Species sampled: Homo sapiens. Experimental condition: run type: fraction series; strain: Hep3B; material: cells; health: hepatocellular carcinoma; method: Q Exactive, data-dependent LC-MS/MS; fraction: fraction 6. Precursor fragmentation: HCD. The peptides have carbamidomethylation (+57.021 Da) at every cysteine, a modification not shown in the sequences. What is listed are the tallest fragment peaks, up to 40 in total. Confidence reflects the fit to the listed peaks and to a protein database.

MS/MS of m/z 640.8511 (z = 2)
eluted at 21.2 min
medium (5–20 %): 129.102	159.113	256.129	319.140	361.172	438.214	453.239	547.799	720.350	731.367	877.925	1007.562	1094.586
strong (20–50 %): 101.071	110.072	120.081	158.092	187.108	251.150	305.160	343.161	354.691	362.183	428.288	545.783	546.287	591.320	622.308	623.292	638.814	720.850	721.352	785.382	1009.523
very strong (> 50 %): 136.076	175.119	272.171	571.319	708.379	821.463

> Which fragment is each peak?
110.072  immonium H
158.092  y1-NH3
159.113  a2
175.119  y1
187.108  b2
251.150  internal LH
256.129  b3-H2O
272.171  y2
343.161  b4-H2O
354.691  y6++
361.172  b4
547.799  y10++
571.319  y5
591.320  y11++
708.379  y6
821.463  y7
1007.562  y9
1009.523  b10
1094.586  y10

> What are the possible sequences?
VSSSVLHGIEPR - near certain